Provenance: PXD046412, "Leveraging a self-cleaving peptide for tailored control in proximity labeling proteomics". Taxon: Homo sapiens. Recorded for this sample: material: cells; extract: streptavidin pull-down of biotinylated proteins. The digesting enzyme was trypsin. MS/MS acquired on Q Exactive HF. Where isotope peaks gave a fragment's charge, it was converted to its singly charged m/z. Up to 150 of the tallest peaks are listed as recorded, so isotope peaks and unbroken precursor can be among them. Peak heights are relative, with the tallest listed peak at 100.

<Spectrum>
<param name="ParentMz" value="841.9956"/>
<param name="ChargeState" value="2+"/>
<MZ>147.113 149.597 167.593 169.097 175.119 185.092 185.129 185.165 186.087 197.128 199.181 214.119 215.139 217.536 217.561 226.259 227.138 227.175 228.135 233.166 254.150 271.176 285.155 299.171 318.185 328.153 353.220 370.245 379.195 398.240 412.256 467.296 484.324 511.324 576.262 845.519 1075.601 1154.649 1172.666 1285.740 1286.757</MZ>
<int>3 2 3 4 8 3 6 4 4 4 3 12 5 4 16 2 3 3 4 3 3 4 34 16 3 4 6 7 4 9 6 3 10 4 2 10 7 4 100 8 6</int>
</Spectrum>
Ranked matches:
1) VNALLPTETFIPVIR (very high)
Modified residues: none | Formula: C79H131N19O21 | Calculated monoisotopic mass: 1681.9767 Da | Error: -0.0 ppm | Protein match: HEAT repeat-containing protein 1 (HEATR1, Q9H583) | Protein positions: 1591-1605 | Organism: Homo sapiens | Order not fixed by the main ion series: V1-N2, P6-E8, T9-I11, P12-I14
What each peak is:
  175.12 y_1
  185.13 internal AL
  186.09 internal NA
  197.13 internal PV
  199.18 internal LL-CO
  214.12 b_2
  227.18 internal LL
  271.18 y_2-NH3
  285.16 b_3
  299.17 internal NAL
  370.25 y_3-NH3
  398.24 b_4
  412.26 internal NALL
  467.30 y_4-NH3
  484.32 y_4
  511.32 b_5
  576.26 internal PTETF
  845.52 y_7
  1154.65 y_10-H2O
  1172.67 y_10
  1285.74 y_11